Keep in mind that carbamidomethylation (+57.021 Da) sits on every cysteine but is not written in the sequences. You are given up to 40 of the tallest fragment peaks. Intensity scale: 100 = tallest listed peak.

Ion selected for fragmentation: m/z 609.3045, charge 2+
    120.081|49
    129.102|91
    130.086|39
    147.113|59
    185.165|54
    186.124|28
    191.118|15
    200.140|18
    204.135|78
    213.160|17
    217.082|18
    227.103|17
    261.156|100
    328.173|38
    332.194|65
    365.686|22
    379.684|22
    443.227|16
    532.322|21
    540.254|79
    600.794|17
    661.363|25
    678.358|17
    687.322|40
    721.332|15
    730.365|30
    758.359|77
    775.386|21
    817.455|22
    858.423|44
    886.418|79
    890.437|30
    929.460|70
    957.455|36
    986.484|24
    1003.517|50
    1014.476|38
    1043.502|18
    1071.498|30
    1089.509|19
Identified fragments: 261.156 = y3, 129.102 = y1-H2O, 886.418 = b9, 540.254 = b6, 204.135 = y2, 758.359 = b8, 929.460 = a10, 332.194 = y4, 147.113 = y1, 120.081 = Imm-F, 858.423 = a9, 687.322 = b7, 130.086 = y1-NH3, 328.173 = b4, 1014.476 = b11, 957.455 = b10, 730.365 = a8, 890.437 = y9, 1071.498 = b12, 186.124 = y2-H2O, 986.484 = a11, 379.684 = b8++, 1043.502 = a12, 600.794 = precursor-NH3++, 678.358 = y7, 443.227 = y5-NH3
Possible identities:
- GGGRPDFAQAGGK	high, 99%
Modifications: none | Chemical formula: C51H80N18O17 | Theoretical neutral mass: 1216.5949 Da | Matched intensity: 78% | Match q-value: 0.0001 | Protein match: Alanine--tRNA ligase (alaS, Q8RFJ8) | Organism: Fusobacterium nucleatum | Order taken from the database: G1-R4, P5-D6

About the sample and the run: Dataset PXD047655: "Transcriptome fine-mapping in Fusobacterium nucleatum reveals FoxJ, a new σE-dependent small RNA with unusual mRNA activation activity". In terms of species, the sample is from Fusobacterium nucleatum subsp. nucleatum ATCC 23726. Sample conditions: strain: ATCC 23726; material: cells; genome: NZ_CP028109.1. The digesting enzyme was trypsin. MS2 spectra: HCD, acquired on Orbitrap Fusion.